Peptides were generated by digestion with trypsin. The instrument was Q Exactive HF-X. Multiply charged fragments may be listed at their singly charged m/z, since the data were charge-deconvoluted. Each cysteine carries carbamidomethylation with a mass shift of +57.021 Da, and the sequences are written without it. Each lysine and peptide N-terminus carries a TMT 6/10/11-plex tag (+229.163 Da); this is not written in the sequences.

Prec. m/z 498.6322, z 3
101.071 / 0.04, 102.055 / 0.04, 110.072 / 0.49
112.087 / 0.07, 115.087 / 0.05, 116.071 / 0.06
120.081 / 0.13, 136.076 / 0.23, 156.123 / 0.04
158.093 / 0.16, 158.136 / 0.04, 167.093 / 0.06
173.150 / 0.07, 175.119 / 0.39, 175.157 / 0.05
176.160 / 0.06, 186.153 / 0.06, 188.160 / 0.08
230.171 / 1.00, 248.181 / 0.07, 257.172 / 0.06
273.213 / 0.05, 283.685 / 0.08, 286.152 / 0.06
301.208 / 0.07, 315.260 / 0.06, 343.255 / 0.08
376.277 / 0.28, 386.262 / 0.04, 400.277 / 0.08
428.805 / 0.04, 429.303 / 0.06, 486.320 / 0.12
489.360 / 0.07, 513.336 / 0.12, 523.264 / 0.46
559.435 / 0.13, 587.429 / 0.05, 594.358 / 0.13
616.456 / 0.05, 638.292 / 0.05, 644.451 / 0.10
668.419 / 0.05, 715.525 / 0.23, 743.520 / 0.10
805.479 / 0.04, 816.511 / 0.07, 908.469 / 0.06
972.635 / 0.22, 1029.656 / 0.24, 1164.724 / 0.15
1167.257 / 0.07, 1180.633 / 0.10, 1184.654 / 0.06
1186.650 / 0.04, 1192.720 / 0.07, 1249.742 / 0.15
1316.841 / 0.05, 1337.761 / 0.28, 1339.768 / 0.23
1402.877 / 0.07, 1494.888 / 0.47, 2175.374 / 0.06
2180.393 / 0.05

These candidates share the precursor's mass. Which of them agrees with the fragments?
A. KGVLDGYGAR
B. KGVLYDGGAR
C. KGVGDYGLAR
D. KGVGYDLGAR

A

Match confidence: 0.99
Interpreted peaks: 175.119 = y(1) +R; 523.264 = y(5); 638.292 = y(6) +D; 587.429 = b(1) +K; 644.451 = b(2) +G; 743.520 = b(3) +V; 428.805 = b(4)^2+ +L; 486.320 = b(5)^2+ +D; 158.093 = y(1)-NH3; 286.152 = y(3)-NH3; 559.435 = a(1); 616.456 = a(2); 715.525 = a(3); 112.087 = R-NH3 immonium; 136.076 = Y immonium; 230.171 = intact tag